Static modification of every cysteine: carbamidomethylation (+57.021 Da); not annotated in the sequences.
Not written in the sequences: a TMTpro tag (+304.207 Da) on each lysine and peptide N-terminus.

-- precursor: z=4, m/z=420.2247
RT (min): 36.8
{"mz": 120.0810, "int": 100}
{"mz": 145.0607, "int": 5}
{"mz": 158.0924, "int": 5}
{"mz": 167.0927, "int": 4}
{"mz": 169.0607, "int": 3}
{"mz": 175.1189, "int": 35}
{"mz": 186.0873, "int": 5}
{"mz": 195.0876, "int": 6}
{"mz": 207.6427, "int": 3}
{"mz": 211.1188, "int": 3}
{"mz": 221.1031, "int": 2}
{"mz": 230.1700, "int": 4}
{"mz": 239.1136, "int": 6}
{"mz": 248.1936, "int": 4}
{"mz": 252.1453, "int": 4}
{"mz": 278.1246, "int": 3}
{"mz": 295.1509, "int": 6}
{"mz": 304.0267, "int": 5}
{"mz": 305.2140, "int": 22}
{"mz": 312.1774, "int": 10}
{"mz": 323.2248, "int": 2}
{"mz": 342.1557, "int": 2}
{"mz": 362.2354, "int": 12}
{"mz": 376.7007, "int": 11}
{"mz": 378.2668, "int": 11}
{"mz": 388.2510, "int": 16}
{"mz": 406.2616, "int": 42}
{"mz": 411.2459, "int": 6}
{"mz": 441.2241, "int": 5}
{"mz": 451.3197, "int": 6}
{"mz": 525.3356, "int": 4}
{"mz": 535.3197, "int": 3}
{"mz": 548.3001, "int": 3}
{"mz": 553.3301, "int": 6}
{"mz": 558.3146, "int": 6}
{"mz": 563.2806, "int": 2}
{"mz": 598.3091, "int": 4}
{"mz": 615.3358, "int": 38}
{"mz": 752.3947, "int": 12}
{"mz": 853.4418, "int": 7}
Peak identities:
175.1189,y1
312.1774,y2
411.2459,y3
558.3146,y4
615.3358,y5
752.3947,y6
376.7007,y6++
853.4418,y7
563.2806,y10++
406.2616,b1
553.3301,b2
158.0924,y1-NH3
295.1509,y2-NH3
598.3091,y5-NH3
535.3197,b2-H2O
378.2668,a1
525.3356,a2
145.0607,internal SG
167.0927,internal HG-CO
186.0873,internal GQ
195.0876,internal HG
211.1188,internal TH-CO
221.1031,internal TH-H2O
239.1136,internal TH
342.1557,internal HGF
441.2241,internal HGFV
120.0810,imm. F
305.2140,whole tag
Assignment: TFSGQTHGFVHR
Confidence: 0.99
Modified residues: only the fixed ones; Error: -0.6 ppm; Bond coverage: 9 of 11; Source protein: Carboxymethylenebutenolidase homolog (Cmbl, Q7TP52); Location: 206-217; Order taken from the database: S3-Q5

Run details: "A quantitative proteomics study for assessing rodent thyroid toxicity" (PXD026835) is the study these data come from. The sample comes from Rattus norvegicus. Sample conditions: strain: Wistar (RjHan:WI), male; material: liver; fraction: 2. Digestion was done with trypsin. Note that the data were acquired on Q Exactive HF with HCD fragmentation.